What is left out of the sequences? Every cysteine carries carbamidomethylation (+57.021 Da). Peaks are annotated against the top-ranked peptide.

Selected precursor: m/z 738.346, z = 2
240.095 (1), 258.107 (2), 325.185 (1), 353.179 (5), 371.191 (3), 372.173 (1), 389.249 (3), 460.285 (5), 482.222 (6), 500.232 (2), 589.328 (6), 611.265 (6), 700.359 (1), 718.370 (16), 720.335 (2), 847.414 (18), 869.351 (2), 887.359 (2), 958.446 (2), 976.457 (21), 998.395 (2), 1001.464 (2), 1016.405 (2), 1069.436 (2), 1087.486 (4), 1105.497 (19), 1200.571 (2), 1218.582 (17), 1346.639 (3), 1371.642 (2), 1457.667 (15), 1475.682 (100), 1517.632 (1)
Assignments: 389.249 [y2], 460.285 [y3], 589.328 [y4], 718.370 [y5], 847.414 [y6], 976.457 [y7], 1105.497 [y8], 1218.582 [y9], 1346.639 [y10], 258.107 [b2], 371.191 [b3], 500.232 [b4], 887.359 [b7], 1016.405 [b8], 700.359 [y5-H2O], 958.446 [y7-H2O], 1087.486 [y8-H2O], 1200.571 [y9-H2O], 240.095 [b2-H2O], 353.179 [b3-H2O], 482.222 [b4-H2O], 611.265 [b5-H2O], 869.351 [b7-H2O], 998.395 [b8-H2O], 1069.436 [b9-H2O], 1475.682 [prec], 372.173 [int. LEE]
Candidate: EQLEEEEEAK(hib)R
Assignment confidence: strong
Alternatives: none
Theoretical neutral mass: 1474.6787 Da | Cleavages seen: 9 of 10 | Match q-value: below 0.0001 | Protein match: Myosin-9 (Myh9, Q8VDD5) | Protein positions: 1343-1353 | Species: Mus musculus | Neutral mass: 1474.677 Da | Order taken from the database: K10-R11

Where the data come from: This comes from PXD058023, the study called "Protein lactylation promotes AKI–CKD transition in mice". The sample was taken from Mus musculus. Sample conditions: material: kidney. The proteins had been digested by trypsin. Mass spectrometer: timsTOF Pro. These are deconvoluted peaks, so an ion of higher charge, the precursor included, can appear at its 1+ m/z.